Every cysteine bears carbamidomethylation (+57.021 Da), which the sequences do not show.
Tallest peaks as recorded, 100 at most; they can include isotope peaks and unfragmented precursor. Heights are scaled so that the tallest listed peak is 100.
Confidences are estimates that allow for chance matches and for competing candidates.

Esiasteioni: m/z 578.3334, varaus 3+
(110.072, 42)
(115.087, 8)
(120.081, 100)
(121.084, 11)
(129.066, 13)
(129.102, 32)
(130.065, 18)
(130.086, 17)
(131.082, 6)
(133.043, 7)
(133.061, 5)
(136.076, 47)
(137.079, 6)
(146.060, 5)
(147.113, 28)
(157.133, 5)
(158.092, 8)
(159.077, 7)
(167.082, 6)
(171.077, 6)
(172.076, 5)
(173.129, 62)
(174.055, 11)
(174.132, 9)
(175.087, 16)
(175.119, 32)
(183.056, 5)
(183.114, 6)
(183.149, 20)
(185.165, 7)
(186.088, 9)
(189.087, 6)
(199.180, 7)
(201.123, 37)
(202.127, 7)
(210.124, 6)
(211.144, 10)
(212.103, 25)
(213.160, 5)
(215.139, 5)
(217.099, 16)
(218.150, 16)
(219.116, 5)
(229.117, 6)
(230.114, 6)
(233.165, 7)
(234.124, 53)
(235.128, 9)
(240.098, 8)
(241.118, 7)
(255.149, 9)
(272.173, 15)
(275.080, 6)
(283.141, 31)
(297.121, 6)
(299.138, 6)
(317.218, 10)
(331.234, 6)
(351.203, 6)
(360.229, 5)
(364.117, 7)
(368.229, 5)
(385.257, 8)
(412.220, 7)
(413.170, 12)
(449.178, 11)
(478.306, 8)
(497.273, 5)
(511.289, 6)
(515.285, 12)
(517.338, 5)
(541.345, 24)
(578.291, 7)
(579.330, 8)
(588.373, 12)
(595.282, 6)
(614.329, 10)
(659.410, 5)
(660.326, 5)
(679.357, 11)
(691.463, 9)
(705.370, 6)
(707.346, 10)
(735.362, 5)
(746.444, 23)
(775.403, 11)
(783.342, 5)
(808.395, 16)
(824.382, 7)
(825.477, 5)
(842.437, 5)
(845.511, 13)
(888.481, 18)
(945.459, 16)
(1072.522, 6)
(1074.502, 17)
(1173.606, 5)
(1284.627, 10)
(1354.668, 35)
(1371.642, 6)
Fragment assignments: 147.113 = y1, 218.150 = y2, 317.218 = y3, 517.338 = y5, 588.373 = y6, 659.410 = y7, 746.444 = y8, 845.511 = y9, 515.285 = b5, 775.403 = b7, 888.481 = b8, 129.102 = y1-H2O, 130.086 = y1-NH3, 201.123 = y2-NH3, 183.114 = b2-NH3, 497.273 = b5-H2O, 660.326 = b6-H2O, 212.103 = internal-SAA-H2O, 230.114 = internal-SAA, 136.076 = immonium Y, 137.079 = immonium Y iso1, 202.127 = y2-NH3 iso1
Proposed sequence: KADSIYPIVSAASIVAK
Certainty: confident
Mods: none
Elemental formula: C79H133N19O24
Theoretical neutral mass: 1731.9771 Da
Matched intensity: 27%
Bond coverage: 10 of 16

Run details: The study's record names Spodoptera frugiperda and Trichoplusia ni. Conditions of this sample: strain: Sf21; material: cells; extract: tryptic peptides, high pH reversed-phase prefractionated; method: MaxQuant Andromeda peak list, HCD FTMS. The digestion used trypsin. The software merged each recognised isotope cluster into one peak at charge 1.